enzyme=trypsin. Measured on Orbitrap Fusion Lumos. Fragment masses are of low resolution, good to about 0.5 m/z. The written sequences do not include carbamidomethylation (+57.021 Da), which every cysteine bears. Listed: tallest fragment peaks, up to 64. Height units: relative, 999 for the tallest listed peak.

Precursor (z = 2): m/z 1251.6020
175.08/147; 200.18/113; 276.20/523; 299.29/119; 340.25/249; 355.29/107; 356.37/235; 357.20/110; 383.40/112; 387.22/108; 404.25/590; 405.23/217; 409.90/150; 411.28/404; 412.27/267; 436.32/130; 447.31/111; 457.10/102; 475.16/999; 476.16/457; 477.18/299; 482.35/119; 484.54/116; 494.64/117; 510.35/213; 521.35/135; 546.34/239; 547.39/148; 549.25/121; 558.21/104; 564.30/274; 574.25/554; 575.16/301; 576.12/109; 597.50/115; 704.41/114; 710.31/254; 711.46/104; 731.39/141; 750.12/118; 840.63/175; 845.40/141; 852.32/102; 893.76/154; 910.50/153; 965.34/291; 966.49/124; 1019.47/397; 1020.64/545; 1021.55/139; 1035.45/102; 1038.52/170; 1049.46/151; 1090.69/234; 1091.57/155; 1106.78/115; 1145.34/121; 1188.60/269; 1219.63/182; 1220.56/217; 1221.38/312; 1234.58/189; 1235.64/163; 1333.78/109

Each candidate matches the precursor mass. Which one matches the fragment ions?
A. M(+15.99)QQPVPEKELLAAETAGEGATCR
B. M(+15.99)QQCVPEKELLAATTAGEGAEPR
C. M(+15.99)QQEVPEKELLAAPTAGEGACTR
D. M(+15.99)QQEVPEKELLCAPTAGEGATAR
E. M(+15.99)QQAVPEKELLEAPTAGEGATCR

E, M(+15.99)QQAVPEKELLEAPTAGEGATCR. Per candidate, the matched b and y ions number 8 for A, 4 for B, 8 for C, 4 for D and 13 for E.

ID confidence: almost certain, 99%
Identified fragments:
* 175.08 = y1
* 436.32 = y3
* 564.30 = y5
* 1019.47 = y10
* 1090.69 = y11
* 1219.63 = y12
* 276.20 = b2
* 404.25 = b3
* 475.16 = b4
* 574.25 = b5
* 387.22 = b3-NH3
* 910.50 = b8-H2O
* 447.31 = a4
* 546.34 = a5 or y5-H2O
* 405.23 = b3 M+1
* 1091.57 = y11 M+1